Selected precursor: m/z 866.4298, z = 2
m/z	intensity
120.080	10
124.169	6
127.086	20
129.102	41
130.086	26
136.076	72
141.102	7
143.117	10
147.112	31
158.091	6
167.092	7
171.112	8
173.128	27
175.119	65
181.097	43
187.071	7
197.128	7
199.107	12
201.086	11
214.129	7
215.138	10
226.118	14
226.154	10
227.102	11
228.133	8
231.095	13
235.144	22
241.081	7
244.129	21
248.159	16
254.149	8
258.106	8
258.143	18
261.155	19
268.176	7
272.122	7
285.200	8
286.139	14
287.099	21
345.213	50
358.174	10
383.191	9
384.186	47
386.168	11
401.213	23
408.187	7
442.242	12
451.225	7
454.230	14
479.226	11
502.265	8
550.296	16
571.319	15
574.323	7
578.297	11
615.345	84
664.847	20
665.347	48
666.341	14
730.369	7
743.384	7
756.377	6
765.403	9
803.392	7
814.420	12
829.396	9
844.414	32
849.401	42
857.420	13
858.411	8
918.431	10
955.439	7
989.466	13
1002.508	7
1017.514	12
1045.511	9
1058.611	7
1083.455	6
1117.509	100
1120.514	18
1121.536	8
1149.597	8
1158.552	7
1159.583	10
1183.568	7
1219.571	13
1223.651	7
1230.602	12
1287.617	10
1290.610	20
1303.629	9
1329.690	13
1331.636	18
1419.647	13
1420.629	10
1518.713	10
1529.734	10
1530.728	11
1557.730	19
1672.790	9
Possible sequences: {"[+57.0215]-RVEAVMAGMDITPER": "strong, 85%", "none of these": "very weak, 15%"}
Modifications: carbamidomethylation on the N-terminus
Precursor mass error: +0.4 ppm
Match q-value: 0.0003
Order not fixed by the main ion series: G8-M9, P13-E14
Fragment assignments: 175.119 = y1; 401.213 = y3; 502.265 = y4; 615.345 = y5; 730.369 = y6; 918.431 = y8; 989.466 = y9; 1120.514 = y10; 1219.571 = y11; 1290.610 = y12; 1419.647 = y13; 1518.713 = y14; 214.129 = b1; 442.242 = b3; 743.384 = b6; 814.420 = b7; 1117.509 = b10; 1230.602 = b11; 1331.636 = b12; 1557.730 = b14; 158.091 = y1-NH3; 384.186 = y3-NH3; 285.200 = a2; 1529.734 = a14; 857.420 = p-H2O²⁺; 1530.728 = a14 iso1

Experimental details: Derived from Escherichia coli. Protease used: trypsin. Instrument and fragmentation method: Q Exactive, HCD.